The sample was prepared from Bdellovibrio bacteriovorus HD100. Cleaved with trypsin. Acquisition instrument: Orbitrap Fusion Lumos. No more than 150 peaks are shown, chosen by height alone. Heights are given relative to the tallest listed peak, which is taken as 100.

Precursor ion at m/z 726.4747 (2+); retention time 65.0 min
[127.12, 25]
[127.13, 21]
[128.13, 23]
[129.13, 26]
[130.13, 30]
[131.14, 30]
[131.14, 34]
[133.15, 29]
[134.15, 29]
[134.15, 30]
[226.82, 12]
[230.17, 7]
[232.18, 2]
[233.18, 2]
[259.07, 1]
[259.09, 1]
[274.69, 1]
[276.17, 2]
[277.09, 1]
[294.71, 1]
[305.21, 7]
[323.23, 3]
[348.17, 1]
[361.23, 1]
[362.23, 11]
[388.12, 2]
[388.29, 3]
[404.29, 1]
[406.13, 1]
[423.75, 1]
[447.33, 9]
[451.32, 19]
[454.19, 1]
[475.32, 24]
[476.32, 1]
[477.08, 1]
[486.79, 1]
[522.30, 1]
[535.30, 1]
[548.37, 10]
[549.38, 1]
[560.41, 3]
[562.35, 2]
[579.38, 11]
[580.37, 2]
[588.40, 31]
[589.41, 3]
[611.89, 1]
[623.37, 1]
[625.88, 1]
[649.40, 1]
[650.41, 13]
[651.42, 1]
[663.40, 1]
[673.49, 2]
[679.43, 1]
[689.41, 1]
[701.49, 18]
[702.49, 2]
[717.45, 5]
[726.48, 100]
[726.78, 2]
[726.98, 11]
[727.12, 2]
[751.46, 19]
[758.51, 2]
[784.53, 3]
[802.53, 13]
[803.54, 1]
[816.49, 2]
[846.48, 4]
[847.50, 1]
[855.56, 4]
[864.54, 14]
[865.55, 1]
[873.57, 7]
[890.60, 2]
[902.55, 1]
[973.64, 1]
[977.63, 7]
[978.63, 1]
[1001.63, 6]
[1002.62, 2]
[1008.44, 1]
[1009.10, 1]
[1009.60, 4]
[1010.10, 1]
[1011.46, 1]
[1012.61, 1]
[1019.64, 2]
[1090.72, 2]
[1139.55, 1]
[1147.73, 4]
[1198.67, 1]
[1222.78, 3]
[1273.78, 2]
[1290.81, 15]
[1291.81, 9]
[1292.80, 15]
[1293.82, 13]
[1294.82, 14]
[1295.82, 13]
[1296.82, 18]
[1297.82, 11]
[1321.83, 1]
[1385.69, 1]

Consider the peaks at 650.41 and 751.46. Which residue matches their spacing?
gap=101.05; residue=threonine (T); residue mass=101.05

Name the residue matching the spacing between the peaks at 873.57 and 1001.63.
That is a gap of 128.06, so it matches glutamine (Q) (residue mass 128.06).

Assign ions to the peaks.
- y1 +K[TMTpro], 451.32
- y2 +Q, 579.38
- y3 +A, 650.41
- y4 +T, 751.46
- y5 +L, 864.54
- y6 +I, 977.63
- y7 +I, 1090.72
- b1 +[TMTpro]-G, 362.23
- b2 +I, 475.32
- b3 +I, 588.40
- b4 +L, 701.49
- b5 +T, 802.53
- b6 +A, 873.57
- b7 +Q, 1001.63
- y2-NH3, 562.35
- b5-H2O, 784.53
- b6-H2O, 855.56
- a2, 447.33
- a3, 560.41
- a4, 673.49
- a7, 973.64
- p²⁺, 726.48
- intact tag, 305.21
- tag reporter, 127.12
- tag reporter, 127.13
- tag reporter, 128.13
- tag reporter, 129.13
- tag reporter, 130.13
- tag reporter, 131.14
- tag reporter, 131.14
- tag reporter, 133.15
- tag reporter, 134.15
- tag reporter, 134.15
- b2 M+1, 476.32
- b3 M+1, 589.41
- y3 M+1, 651.42
- b4 M+1, 702.49
- p²⁺ M+1, 726.98
- b5 M+1, 803.54
- y5 M+1, 865.55
- y6 M+1, 978.63

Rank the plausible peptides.
[TMTpro]-GIILTAQK[TMTpro]
Confidence: 0.99

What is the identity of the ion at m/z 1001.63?
m/z 1001.63 is due to b7, that is, the first 7 residues (GIILTAQ), charge 1+.

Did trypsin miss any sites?
No, none.

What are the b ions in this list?
b1, b2, b3, b4, b5, b6 and b7.